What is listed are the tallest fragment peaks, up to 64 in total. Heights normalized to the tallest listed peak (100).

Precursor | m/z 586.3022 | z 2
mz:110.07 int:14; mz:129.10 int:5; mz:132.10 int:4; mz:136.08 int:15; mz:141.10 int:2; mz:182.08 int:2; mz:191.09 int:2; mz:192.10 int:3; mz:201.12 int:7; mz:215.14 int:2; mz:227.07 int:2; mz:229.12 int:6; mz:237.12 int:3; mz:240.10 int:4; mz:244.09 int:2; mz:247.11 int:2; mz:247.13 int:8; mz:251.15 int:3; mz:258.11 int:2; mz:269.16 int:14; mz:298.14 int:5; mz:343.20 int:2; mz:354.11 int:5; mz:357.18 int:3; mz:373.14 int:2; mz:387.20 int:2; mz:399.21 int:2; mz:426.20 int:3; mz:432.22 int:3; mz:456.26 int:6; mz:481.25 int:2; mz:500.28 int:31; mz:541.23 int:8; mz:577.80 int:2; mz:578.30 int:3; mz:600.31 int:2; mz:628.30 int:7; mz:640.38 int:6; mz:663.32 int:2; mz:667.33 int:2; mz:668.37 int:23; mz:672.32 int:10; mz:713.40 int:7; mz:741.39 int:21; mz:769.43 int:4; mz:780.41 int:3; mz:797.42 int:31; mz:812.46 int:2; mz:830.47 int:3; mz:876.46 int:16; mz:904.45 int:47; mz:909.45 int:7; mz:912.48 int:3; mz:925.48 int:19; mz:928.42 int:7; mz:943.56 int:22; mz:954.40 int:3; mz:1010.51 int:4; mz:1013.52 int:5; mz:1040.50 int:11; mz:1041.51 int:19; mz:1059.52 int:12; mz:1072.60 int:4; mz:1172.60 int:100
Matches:
1) RETLPAEQDL: secure, 99%
Molecular formula: C49H82N14O19
Calculated monoisotopic mass: 1170.5881 Da
Precursor mass error: +1.5 ppm
Matched intensity: 30%
Source protein: Proteasome subunit alpha type-1 (PSMA1, P25786)
Residues: 196-205
Species: Homo sapiens
Peaks accounted for:
132.10  y1+
247.13  y2+
672.32  y6+
387.20  b3+
500.28  b4+
668.37  b6+
797.42  b7+
399.21  b7++
925.48  b8+
1040.50  b9+
229.12  y2-H2O+
357.18  y3-H2O+
640.38  a6+
769.43  a7+
298.14  int PAE
373.14  int EQD
426.20  int PAEQ
541.23  int PAEQD
Further peaks fit a co-eluting peptide: VEIEERGVKL, 2+, precursor 586.34. Ions: y7+ 830.47, b8+ 912.48, y8+ 943.56, y9+ 1072.60

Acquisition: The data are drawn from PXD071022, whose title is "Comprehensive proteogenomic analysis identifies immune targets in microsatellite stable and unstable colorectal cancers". In terms of species, the sample is from Homo sapiens. Recorded for this sample: material: primary tumor tissue (colon); clinical group: colorectal adenocarcinoma; extract: HLA class I peptides (W6/32 immunoprecipitation). Proteolytic digestion was not part of the sample preparation. MS instrument: Orbitrap Ascend.